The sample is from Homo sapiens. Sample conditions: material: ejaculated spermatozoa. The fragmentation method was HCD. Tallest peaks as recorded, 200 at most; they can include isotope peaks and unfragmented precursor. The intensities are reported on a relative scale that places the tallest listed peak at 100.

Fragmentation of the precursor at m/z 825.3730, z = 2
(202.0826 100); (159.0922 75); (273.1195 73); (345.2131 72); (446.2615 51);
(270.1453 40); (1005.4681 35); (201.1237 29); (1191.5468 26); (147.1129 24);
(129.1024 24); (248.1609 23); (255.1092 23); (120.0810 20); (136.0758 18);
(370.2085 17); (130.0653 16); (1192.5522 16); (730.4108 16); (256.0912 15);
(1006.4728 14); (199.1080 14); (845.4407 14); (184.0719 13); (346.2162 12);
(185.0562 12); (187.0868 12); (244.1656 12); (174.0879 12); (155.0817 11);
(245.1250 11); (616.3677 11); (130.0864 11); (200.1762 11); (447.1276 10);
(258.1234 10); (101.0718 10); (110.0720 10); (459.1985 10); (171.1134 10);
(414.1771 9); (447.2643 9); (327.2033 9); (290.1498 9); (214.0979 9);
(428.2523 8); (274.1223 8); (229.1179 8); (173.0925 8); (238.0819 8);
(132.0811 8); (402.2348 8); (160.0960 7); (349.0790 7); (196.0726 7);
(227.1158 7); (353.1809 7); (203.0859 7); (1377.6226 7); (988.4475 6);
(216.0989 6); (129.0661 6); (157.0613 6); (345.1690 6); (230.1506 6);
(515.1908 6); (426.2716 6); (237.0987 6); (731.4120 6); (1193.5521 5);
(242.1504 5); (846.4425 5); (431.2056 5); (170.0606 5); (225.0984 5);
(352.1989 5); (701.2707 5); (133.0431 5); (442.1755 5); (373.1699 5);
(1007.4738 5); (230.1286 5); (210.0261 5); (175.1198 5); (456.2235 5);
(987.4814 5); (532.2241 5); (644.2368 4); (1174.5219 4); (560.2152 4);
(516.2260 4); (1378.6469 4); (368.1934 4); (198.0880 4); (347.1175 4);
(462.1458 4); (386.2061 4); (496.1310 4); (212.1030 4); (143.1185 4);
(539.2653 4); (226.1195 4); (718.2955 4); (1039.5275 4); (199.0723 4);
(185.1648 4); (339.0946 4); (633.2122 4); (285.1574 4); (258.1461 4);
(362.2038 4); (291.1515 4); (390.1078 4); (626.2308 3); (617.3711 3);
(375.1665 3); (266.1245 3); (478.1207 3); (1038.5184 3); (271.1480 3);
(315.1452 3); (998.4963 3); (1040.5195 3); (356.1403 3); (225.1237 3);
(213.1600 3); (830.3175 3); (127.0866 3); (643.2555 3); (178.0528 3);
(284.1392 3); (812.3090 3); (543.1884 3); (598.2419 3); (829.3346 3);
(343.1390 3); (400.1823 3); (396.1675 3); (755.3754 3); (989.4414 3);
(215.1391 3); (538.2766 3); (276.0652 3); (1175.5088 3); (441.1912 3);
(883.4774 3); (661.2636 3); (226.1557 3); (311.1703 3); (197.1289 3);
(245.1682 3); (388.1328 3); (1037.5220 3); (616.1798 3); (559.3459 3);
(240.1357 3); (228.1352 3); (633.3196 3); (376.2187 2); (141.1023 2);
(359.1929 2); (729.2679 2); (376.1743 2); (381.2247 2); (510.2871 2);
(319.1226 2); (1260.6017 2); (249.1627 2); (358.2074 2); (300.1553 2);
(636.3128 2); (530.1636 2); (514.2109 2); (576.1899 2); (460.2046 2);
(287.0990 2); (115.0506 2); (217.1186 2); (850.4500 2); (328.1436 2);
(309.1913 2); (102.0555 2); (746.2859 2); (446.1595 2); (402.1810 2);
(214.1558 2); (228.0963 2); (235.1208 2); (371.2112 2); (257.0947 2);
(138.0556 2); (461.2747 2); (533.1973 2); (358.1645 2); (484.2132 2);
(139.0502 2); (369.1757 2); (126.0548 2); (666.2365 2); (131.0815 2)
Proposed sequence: NSAWWC[Carbamidomethyl]DNGITPTK
How sure: almost certain, 99%
Mods: carbamidomethylation on C6
Molecular formula: C72H104N20O23S
Calculated mass: 1648.7304 Da
Precursor error: +0.6 ppm
Protein match: Sperm acrosome-associated protein 5 (SPACA5, Q96QH8)
Position in protein: 80-93
Species: Homo sapiens
Measured neutral mass: 1648.731 Da
Peak assignments: 129.1024 -> y1-18, 130.0864 -> y1-17, 133.0431 -> C(cam) immonium, 143.1185 -> int(GI-28), 147.1129 -> y1, 159.0922 -> W immonium, 160.0960 -> W immonium+i, 171.1134 -> int(GI), 174.0879 -> a2, 184.0719 -> b2-18, 185.0562 -> b2-17, 197.1289 -> int(IT-18), 199.1080 -> int(TP), 202.0826 -> b2, 203.0859 -> b2+i, 215.1391 -> int(IT), 230.1286 -> int(AW-28), 230.1506 -> y2-18, 245.1250 -> a3, 248.1609 -> y2, 249.1627 -> y2+i, 255.1092 -> b3-18, 256.0912 -> b3-17, 257.0947 -> b3-17+i, 258.1234 -> int(AW), 273.1195 -> b3, 274.1223 -> b3+i, 276.0652 -> int(C[Carbamidomethyl]D), 285.1574 -> int(NGI), 287.0990 -> int(DNG), 300.1553 -> int(TPT), 319.1226 -> int(WC[Carbamidomethyl]-28), 327.2033 -> y3-18, 345.2131 -> y3, 346.2162 -> y3+i, 347.1175 -> int(WC[Carbamidomethyl]), 386.2061 -> int(NGIT), 390.1078 -> int(C[Carbamidomethyl]DN), 400.1823 -> int(DNGI), 428.2523 -> y4-18, 431.2056 -> a4, 441.1912 -> b4-18, 442.1755 -> b4-17, 446.2615 -> y4, 447.1276 -> int(C[Carbamidomethyl]DNG), 447.2643 -> y4+i, 459.1985 -> b4, 460.2046 -> b4+i, 462.1458 -> int(WC[Carbamidomethyl]D), 533.1973 -> int(WWC[Carbamidomethyl]), 559.3459 -> y5, 576.1899 -> int(WC[Carbamidomethyl]DN), 616.3677 -> y6, 617.3711 -> y6+i, 730.4108 -> y7, 731.4120 -> y7+i, 845.4407 -> y8, 846.4425 -> y8+i, 988.4475 -> y9-17, 1005.4681 -> y9, 1006.4728 -> y9+i, 1007.4738 -> y9+2i, 1174.5219 -> y10-17, 1191.5468 -> y10, 1192.5522 -> y10+i, 1193.5521 -> y10+2i, 1377.6226 -> y11